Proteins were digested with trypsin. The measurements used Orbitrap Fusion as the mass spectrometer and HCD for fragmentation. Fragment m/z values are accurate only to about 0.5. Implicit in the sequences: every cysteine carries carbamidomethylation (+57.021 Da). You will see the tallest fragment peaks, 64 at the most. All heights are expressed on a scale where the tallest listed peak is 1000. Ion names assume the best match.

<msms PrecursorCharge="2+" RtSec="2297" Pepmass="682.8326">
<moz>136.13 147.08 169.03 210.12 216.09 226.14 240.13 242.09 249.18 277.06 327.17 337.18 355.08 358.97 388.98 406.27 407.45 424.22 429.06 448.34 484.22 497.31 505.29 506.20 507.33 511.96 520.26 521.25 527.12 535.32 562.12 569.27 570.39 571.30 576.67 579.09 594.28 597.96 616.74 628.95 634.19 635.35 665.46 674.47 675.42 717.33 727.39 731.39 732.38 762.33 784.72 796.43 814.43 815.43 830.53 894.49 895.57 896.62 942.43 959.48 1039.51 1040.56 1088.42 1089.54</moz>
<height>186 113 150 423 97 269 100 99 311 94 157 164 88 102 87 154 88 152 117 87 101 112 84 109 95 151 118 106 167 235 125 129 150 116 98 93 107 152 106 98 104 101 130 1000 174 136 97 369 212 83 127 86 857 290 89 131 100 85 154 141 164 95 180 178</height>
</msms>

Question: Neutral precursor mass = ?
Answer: The expression (m/z − 1.00728) × 2 evaluates to 1363.651 Da.

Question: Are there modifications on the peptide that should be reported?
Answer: None to report.

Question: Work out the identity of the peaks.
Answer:
147.08 → y1 +K
506.20 → y4 +EET
731.39 → y6 +PQ
830.53 → y7 +V
959.48 → y8 +E
1088.42 → y9 +E
277.06 → b2 +YL
406.27 → b3 +E
535.32 → b4 +E
942.43 → y8-17
249.18 → a2
634.19 → y5 or b5
732.38 → y6+i

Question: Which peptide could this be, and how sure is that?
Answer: YLEEVPQEETK
Confidence in the match: very high

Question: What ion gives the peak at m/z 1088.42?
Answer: Identity of m/z 1088.42: y9 - the last 9 residues (EEVPQEETK), charge 1+.

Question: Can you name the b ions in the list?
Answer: b2, b3 and b4.

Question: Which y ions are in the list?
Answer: y1, y4, y6, y7, y8 and y9.

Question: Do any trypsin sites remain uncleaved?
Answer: None present.